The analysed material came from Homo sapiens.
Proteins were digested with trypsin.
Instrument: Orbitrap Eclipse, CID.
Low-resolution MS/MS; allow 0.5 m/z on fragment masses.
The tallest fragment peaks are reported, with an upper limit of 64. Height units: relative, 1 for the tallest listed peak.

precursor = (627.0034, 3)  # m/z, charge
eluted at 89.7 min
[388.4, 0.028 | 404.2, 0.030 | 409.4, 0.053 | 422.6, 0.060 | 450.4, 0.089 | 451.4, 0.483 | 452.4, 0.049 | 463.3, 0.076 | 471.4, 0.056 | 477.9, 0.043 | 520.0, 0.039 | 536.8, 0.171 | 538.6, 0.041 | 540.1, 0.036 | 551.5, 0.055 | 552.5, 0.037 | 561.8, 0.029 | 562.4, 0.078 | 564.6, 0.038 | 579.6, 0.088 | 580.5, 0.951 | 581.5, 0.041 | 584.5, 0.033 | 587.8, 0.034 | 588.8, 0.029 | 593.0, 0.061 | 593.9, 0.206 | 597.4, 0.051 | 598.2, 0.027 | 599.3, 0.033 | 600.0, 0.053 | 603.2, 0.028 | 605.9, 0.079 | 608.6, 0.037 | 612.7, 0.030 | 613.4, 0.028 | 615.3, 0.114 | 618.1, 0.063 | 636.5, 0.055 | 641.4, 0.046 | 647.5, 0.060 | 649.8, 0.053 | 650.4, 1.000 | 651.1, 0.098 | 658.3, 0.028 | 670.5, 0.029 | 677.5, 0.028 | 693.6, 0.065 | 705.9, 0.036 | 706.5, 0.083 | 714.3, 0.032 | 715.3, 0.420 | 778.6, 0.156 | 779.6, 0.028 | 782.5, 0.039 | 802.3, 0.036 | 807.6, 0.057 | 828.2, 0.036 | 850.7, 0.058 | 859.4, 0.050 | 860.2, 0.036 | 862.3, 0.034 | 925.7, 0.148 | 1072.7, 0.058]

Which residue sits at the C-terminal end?
The residue is lysine (K).

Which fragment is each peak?
y1 451.4 | y2 580.5 | y3 693.6 | y4 807.6 | y5^2 477.9 | y6^2 551.5 | b3 647.5 | b4 778.6 | b5 925.7 | b6 1072.7 | b6^2 536.8 | b7^2 593.9 | b8^2 650.4 | b9^2 715.3 | y2-18 562.4 | y1 M+1 452.4 | y2 M+1 581.5 | b4 M+1 779.6

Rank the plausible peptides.
(+304.21)-NVEMFM(+15.99)NIEK(+304.21) (very strong, 99%)

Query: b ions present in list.
b3, b4, b5, b6, b7, b8 and b9.

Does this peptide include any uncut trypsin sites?
None were missed.

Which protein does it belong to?
SWI/SNF complex subunit SMARCC1 (SMARCC1, Q92922), residues 148 to 157.